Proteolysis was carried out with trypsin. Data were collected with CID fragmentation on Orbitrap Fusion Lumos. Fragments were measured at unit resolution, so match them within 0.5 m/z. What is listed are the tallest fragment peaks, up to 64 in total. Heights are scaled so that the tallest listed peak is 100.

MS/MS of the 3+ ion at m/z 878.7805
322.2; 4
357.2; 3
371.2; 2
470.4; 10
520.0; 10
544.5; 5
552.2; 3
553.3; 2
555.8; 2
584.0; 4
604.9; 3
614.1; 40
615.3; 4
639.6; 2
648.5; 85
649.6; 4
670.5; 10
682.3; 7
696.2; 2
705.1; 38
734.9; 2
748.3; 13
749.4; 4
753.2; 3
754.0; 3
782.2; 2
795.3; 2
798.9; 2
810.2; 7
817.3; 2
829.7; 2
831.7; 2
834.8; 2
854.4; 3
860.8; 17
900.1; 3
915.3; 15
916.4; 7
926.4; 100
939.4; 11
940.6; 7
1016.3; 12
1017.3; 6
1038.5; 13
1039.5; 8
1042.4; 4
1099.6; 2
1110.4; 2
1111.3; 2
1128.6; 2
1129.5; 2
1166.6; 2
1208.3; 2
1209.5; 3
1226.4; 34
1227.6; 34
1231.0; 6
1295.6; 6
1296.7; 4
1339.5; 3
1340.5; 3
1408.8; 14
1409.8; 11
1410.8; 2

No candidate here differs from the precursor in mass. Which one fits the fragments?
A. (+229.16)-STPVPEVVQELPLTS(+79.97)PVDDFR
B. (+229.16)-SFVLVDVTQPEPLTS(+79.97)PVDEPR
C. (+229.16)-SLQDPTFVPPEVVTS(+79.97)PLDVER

Candidate A, (+229.16)-STPVPEVVQELPLTS(+79.97)PVDDFR. Matched b and y ions: 17 for A, 1 for B and 1 for C.

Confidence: 98%
Fragment assignments:
552.2 → y4
748.3 → y6
915.3 → y7
1016.3 → y8
1226.4 → y10
1339.5 → y11
670.5 → y11++
939.4 → b7
470.4 → b7++
1038.5 → b8
520.0 → b8++
1166.6 → b9
1295.6 → b10
648.5 → b10++
1408.8 → b11
705.1 → b11++
753.2 → b12++
860.8 → b14++
817.3 → y7-H3PO4
1128.6 → y10-H3PO4
1110.4 → y20-H3PO4++
614.1 → y10++ or b4
749.4 → y6 isotope
916.4 → y7 isotope
940.6 → b7 isotope
1017.3 → y8 isotope
1039.5 → b8 isotope
1296.7 → b10 isotope
1340.5 → y11 isotope
1409.8 → b11 isotope